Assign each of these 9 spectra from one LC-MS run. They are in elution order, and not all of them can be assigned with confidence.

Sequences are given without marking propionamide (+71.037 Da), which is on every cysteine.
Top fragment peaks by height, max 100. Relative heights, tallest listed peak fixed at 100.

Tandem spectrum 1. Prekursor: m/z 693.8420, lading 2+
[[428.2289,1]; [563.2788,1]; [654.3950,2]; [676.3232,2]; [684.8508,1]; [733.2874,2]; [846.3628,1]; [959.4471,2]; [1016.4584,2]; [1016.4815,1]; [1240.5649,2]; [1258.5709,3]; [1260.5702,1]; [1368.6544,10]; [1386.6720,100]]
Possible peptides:
* KGDECELLGHSK - 0.90
Monoisotopic mass: 1385.6609 Da | Intensity explained: 87% | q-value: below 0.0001
Peaks accounted for: {"y4": 428.2289, "y6": 654.3950, "y11": 1258.5709, "b6": 733.2874, "b7": 846.3628, "b8": 959.4471, "b9": 1016.4815, "b11": 1240.5649, "precursor": 1386.6720}

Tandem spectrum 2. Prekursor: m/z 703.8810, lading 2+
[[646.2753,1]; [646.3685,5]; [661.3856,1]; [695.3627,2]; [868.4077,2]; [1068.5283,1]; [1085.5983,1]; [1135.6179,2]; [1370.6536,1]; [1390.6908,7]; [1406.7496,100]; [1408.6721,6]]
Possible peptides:
* DRPSVPAPVQAGGR - 0.60
Peaks accounted for: {"y12": 1135.6179, "y13^2": 646.3685, "precursor-NH3^2": 695.3627, "precursor": 1406.7496}

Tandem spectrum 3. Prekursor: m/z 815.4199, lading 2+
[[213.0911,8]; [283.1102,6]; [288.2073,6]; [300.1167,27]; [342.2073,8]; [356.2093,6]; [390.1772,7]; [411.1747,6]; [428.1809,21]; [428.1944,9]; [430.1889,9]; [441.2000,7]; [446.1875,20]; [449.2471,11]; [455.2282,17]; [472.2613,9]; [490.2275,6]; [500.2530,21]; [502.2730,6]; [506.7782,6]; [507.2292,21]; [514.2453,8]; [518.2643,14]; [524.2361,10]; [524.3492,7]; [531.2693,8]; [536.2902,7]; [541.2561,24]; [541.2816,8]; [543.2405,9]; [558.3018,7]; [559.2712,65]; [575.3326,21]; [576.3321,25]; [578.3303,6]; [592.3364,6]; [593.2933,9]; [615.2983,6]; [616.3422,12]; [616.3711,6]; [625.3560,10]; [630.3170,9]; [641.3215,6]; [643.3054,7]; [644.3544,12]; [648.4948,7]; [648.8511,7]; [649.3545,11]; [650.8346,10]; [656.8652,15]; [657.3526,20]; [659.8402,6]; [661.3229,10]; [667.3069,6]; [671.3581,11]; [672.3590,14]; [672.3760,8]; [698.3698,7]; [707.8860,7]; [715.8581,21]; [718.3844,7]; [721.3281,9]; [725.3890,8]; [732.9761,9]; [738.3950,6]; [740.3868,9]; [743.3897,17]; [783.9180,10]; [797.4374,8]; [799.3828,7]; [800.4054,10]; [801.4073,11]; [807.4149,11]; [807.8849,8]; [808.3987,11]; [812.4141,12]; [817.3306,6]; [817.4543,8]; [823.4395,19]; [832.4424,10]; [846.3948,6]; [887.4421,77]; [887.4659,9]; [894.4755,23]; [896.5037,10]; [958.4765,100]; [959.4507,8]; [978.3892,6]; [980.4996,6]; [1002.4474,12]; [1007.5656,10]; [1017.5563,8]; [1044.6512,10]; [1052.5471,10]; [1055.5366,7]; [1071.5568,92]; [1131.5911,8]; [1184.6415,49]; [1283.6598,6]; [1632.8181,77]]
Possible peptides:
* DTTQLLASEM[Oxidation]VHLR - 0.99
Monoisotopic mass: 1628.8192 Da | Intensity explained: 45% | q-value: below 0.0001
Peaks accounted for: {"y2": 288.2073, "y5": 671.3581, "y6": 800.4054, "y7": 887.4421, "y8": 958.4765, "y9": 1071.5568, "y9^2": 536.2902, "y10": 1184.6415, "y11^2": 656.8652, "b4": 446.1875, "b5": 559.2712, "b6": 672.3590, "b7": 743.3897, "b9": 959.4507, "y7-CH4SO": 823.4395, "y8-CH4SO": 894.4755, "y9-CH4SO": 1007.5656, "y12-H2O^2": 698.3698, "b3-H2O": 300.1167, "b4-H2O": 428.1809, "b5-H2O": 541.2561, "b7-H2O": 725.3890, "b8-H2O": 812.4141}

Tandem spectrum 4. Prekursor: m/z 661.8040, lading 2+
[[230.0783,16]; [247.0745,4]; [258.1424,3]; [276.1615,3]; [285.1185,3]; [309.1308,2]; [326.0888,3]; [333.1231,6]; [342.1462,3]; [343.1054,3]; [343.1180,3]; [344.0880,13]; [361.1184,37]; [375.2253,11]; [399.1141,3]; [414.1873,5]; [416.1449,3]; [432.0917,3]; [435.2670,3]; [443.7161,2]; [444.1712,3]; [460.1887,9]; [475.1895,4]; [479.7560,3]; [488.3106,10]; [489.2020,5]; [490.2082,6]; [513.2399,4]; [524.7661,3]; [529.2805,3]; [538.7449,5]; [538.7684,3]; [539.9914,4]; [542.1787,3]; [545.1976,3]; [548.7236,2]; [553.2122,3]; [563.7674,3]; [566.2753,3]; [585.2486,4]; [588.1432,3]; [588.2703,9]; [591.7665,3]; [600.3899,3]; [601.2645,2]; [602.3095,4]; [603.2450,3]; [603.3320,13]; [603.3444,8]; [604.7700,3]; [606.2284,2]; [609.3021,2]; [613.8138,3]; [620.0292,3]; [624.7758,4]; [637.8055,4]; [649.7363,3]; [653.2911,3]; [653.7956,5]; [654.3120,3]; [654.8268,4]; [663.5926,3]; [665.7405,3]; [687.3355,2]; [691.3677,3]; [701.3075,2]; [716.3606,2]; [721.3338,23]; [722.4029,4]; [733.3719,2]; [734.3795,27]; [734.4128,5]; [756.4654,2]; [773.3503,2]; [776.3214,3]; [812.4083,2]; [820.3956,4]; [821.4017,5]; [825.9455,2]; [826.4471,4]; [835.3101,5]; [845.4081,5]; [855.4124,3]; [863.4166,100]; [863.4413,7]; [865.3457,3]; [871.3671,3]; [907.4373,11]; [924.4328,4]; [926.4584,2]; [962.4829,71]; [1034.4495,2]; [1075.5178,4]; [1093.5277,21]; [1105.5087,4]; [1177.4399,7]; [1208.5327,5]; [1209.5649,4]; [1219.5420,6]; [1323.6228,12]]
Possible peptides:
* NDMVEMDIVEK - 0.99
Monoisotopic mass: 1321.5894 Da | Intensity explained: 57% | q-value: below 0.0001
Peaks accounted for: {"y3": 375.2253, "y4": 488.3106, "y5": 603.3320, "y6": 734.3795, "y7": 863.4166, "y8": 962.4829, "y9": 1093.5277, "y10": 1208.5327, "y10^2": 604.7700, "b2": 230.0783, "b3": 361.1184, "b4": 460.1887, "b7": 835.3101, "y2-H2O": 258.1424, "y6-H2O": 716.3606, "y7-H2O": 845.4081, "y9-H2O": 1075.5178, "y9-NH3^2": 538.7449, "b3-H2O": 343.1054, "b3-NH3": 344.0880, "a3": 333.1231, "precursor-NH3^2": 653.2911, "int DM": 247.0745, "int DMVE": 475.1895, "int EMDI": 489.2020}

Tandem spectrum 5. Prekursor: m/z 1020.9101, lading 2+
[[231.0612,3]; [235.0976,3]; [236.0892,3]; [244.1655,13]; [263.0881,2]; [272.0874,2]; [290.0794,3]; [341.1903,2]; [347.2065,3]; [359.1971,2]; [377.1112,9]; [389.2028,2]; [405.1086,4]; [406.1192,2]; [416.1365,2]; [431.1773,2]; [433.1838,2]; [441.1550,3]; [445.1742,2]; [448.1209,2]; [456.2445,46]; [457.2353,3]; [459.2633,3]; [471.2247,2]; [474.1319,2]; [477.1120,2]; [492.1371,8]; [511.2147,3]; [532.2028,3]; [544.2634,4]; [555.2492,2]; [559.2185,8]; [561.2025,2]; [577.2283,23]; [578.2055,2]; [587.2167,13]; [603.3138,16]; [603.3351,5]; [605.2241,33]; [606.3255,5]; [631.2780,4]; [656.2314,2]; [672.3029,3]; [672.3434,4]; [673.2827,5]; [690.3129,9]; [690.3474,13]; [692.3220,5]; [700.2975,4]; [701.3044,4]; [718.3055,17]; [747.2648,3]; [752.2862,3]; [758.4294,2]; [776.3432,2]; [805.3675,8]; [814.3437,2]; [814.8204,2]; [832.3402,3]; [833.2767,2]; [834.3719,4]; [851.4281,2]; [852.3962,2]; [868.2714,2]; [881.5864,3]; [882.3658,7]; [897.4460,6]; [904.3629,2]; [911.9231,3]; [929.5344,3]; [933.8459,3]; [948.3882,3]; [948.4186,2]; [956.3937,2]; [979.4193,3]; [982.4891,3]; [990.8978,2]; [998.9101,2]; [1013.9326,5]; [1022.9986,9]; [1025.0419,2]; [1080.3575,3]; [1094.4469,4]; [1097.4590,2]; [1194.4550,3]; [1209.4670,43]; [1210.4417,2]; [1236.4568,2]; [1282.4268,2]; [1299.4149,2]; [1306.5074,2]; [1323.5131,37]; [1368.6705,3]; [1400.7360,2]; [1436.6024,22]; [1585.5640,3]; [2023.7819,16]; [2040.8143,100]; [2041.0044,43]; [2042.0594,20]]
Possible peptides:
* SCDDLLNDDCDSFPDPK - 0.99
Monoisotopic mass: 2039.8088 Da | Intensity explained: 62% | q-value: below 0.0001
Peaks accounted for: {"y2": 244.1655, "y3": 359.1971, "y4": 456.2445, "y5": 603.3138, "y6": 690.3474, "y7": 805.3675, "y8": 979.4193, "y9": 1094.4469, "y10": 1209.4670, "y11": 1323.5131, "y12": 1436.6024, "b3": 377.1112, "b4": 492.1371, "b5": 605.2241, "b6": 718.3055, "b7": 832.3402, "b10": 1236.4568, "b13": 1585.5640, "y6-H2O": 672.3434, "y11-NH3": 1306.5074, "b4-H2O": 474.1319, "b5-H2O": 587.2167, "b6-H2O": 700.2975, "b7-H2O": 814.3437, "a5": 577.2283, "a6": 690.3129, "precursor": 2040.8143, "int DD": 231.0612, "int CD": 290.0794, "int CDD": 405.1086}

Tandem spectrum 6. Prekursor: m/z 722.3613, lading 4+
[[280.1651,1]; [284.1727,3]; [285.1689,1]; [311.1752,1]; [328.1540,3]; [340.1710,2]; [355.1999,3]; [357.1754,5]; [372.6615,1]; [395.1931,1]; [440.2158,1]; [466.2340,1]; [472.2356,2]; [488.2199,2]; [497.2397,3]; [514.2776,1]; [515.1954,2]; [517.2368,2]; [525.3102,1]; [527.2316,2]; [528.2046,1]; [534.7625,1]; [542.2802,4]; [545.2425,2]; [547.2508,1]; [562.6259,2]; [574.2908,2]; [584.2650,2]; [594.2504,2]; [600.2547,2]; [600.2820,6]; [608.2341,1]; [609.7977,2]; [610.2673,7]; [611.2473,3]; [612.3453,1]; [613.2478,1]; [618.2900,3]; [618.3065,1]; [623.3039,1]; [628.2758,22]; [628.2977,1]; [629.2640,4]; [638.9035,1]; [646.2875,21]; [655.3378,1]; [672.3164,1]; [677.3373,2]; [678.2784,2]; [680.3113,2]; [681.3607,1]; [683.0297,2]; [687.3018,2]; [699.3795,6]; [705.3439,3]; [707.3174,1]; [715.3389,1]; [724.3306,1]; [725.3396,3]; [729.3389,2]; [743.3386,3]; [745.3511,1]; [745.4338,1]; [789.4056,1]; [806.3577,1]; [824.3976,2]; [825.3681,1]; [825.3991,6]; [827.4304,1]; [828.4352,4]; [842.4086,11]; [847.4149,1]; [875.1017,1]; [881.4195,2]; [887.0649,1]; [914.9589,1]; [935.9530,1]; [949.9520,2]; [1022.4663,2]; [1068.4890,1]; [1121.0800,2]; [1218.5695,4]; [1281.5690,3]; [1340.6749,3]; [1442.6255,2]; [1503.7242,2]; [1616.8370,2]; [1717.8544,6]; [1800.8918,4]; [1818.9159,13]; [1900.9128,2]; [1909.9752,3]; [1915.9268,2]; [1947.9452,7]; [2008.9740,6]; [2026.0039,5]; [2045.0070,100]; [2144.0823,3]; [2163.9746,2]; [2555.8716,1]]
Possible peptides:
* QDIMGTPVPETTLYHTFQQSSLQHK - 0.99
Monoisotopic mass: 2885.4018 Da | Intensity explained: 65% | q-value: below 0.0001
Peaks accounted for: {"y2": 284.1727, "y4": 525.3102, "y5": 612.3453, "y6": 699.3795, "y7": 827.4304, "y11": 1340.6749, "y12": 1503.7242, "y13": 1616.8370, "y14": 1717.8544, "y15": 1818.9159, "y16": 1947.9452, "y17": 2045.0070, "y18": 2144.0823, "y19^2": 1121.0800, "b3": 357.1754, "b4": 488.2199, "b5": 545.2425, "b6": 646.2875, "b7": 743.3386, "b8": 842.4086, "b10": 1068.4890, "y6-H2O": 681.3607, "y15-H2O": 1800.8918, "b5-H2O": 527.2316, "b5-NH3": 528.2046, "b6-H2O": 628.2758, "b6-NH3": 629.2640, "b7-H2O": 725.3396, "b8-H2O": 824.3976, "b8-NH3": 825.3681, "a6": 618.2900, "int GTPV": 355.1999, "int PETTL": 542.2802, "int PETTLY": 705.3439}

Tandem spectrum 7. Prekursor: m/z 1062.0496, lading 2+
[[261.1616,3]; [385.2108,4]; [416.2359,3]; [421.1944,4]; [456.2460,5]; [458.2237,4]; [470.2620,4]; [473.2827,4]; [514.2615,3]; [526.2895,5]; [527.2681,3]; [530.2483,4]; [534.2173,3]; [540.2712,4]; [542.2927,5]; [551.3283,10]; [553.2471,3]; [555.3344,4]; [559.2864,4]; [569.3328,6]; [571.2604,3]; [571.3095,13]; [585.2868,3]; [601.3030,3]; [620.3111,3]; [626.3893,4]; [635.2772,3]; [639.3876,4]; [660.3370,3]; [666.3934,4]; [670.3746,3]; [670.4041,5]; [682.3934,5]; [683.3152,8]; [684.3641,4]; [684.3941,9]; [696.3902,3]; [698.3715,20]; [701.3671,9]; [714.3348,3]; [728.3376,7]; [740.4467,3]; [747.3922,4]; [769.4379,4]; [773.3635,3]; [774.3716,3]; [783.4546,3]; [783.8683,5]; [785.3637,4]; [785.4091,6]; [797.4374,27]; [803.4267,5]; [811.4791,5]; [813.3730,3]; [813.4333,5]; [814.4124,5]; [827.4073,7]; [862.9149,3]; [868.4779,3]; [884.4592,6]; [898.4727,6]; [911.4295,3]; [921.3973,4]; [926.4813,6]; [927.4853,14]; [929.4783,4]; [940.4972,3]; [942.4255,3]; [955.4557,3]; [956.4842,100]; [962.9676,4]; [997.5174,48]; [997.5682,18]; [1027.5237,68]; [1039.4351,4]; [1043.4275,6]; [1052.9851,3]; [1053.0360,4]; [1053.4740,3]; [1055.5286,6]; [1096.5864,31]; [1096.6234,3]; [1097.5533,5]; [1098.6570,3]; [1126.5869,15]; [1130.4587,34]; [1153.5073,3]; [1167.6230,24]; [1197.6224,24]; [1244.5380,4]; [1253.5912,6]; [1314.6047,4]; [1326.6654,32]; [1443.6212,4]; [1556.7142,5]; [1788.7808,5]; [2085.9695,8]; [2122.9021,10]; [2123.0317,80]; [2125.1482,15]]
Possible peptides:
* GVIDLAEVEAVAPGTPTMGAPK - 0.90
Monoisotopic mass: 2122.0980 Da | Intensity explained: 46% | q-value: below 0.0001
Peaks accounted for: {"y7": 701.3671, "y10": 956.4842, "y11": 1027.5237, "y11^2": 514.2615, "y12": 1126.5869, "y13": 1197.6224, "y14": 1326.6654, "b4": 385.2108, "b6": 569.3328, "b7": 698.3715, "b8": 797.4374, "b9": 926.4813, "b10": 997.5174, "b11": 1096.5864, "b12": 1167.6230, "a7": 670.3746, "precursor-H2O^2": 1053.0360}

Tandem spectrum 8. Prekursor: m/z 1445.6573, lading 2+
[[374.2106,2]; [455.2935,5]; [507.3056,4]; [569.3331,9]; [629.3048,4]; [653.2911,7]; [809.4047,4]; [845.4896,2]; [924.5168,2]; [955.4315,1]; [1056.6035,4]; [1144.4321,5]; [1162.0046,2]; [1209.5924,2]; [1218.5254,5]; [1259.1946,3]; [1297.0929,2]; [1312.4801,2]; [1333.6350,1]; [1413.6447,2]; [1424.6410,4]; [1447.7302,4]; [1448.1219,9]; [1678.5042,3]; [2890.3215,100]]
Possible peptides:
* VIEINPYLLGTM[Oxidation]SGCAADCQYWER - 0.60
Peaks accounted for: {"y4": 653.2911, "y20^2": 1218.5254, "b4": 455.2935, "b5": 569.3331, "b13": 1447.7302, "b8-H2O": 924.5168, "precursor": 2890.3215}

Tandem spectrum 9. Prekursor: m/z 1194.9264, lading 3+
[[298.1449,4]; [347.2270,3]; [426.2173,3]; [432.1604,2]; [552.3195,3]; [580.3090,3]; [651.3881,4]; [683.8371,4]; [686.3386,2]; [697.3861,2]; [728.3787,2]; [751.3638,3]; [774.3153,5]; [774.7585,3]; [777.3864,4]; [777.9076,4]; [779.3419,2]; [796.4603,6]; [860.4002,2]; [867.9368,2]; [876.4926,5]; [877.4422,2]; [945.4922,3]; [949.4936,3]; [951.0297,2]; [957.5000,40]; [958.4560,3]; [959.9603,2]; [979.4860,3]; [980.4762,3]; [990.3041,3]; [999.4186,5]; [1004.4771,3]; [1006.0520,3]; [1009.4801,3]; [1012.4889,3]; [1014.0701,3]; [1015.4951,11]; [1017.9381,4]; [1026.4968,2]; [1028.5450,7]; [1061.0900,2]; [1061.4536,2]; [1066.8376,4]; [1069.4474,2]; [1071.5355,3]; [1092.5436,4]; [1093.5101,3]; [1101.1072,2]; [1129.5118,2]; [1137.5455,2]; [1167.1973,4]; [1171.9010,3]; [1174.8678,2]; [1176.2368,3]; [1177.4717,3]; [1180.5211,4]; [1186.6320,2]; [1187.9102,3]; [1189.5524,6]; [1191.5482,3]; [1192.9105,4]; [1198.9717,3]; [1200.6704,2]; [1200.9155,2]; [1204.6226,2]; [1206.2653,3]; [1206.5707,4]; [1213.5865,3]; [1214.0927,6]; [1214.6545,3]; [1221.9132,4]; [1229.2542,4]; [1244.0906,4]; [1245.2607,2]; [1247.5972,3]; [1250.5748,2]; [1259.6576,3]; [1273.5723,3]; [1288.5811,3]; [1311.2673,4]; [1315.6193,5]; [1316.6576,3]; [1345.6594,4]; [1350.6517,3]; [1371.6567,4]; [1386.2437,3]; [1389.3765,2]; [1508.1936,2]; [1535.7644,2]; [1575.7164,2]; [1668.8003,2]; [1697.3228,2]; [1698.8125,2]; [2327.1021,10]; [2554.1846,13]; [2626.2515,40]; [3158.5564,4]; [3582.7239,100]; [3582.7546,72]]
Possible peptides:
* ISVDDALQHPYINVWYDPAEVEAPPPQIYDK - 0.90
Monoisotopic mass: 3581.7355 Da | Intensity explained: 37% | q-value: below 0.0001
Peaks accounted for: {"y8": 957.5000, "y9": 1028.5450, "y14^2": 777.3864, "y15": 1668.8003, "y17^2": 1009.4801, "b9": 979.4860, "b17^2": 1015.4951, "b20": 2327.1021, "b21^2": 1213.5865, "b23": 2626.2515, "b28": 3158.5564, "y14-H2O": 1535.7644, "b15-NH3^2": 867.9368, "precursor": 3582.7546, "b21^2 iso1": 1214.0927}

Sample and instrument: Source organism: Homo sapiens. The sample: material: cerebral cortex; clinical group: chronic traumatic encephalopathy; extract: sarkosyl-insoluble fraction. Protease used: trypsin. Which instrument? timsTOF Pro.